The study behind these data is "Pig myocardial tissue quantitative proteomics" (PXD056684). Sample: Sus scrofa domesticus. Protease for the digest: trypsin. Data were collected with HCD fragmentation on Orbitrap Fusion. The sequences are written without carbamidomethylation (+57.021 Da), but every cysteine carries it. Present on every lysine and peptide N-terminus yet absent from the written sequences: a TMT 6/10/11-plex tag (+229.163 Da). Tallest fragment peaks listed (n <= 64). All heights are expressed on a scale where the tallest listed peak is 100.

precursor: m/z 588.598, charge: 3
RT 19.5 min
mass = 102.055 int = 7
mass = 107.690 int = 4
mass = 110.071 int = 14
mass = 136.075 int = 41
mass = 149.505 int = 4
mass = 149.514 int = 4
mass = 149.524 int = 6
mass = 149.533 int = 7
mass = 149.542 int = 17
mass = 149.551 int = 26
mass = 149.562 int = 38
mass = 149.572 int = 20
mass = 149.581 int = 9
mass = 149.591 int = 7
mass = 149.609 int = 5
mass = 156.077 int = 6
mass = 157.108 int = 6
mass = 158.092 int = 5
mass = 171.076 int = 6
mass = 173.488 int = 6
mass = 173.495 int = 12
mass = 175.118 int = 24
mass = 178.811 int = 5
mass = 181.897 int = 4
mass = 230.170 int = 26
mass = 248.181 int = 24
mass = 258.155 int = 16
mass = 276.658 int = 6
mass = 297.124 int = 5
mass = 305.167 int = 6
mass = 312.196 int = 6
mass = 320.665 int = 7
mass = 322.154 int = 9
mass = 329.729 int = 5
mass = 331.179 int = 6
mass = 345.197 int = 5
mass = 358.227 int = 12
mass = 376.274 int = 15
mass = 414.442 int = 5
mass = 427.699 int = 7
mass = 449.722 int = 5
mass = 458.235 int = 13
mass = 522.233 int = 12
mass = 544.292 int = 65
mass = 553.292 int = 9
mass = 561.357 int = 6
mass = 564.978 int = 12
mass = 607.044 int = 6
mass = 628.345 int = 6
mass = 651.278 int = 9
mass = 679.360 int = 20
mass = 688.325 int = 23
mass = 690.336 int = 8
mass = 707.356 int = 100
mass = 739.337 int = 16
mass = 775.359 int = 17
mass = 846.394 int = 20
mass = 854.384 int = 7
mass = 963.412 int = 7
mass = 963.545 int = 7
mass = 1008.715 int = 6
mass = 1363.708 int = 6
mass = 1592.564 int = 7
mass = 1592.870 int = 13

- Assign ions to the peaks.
  175.118 = y1 +R, 322.154 = y2 +M(ox), 522.233 = y4 +AE, 651.278 = y5 +E, 358.227 = b1 +Q, 544.292 = b3 +EG, 707.356 = b4 +Y, 854.384 = b5 +M(ox), 157.108 = y1-H2O, 158.092 = y1-NH3, 258.155 = y2-CH4SO, 458.235 = y4-CH4SO, 688.325 = y6-CH4SO, 775.359 = y7-CH4SO, 846.394 = y8-CH4SO, 690.336 = b4-NH3, 679.360 = a4, 102.055 = imm. E, 136.075 = imm. Y, 230.170 = intact tag

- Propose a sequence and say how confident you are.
  QEGYM(ox)ASTEAEM(ox)R
Confidence: firm, 99%

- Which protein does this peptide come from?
  Titin (A0A8D0P1X1), residues 347 to 359 (other genes whose proteins hold it: 32).

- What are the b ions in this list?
  b1, b3, b4 and b5.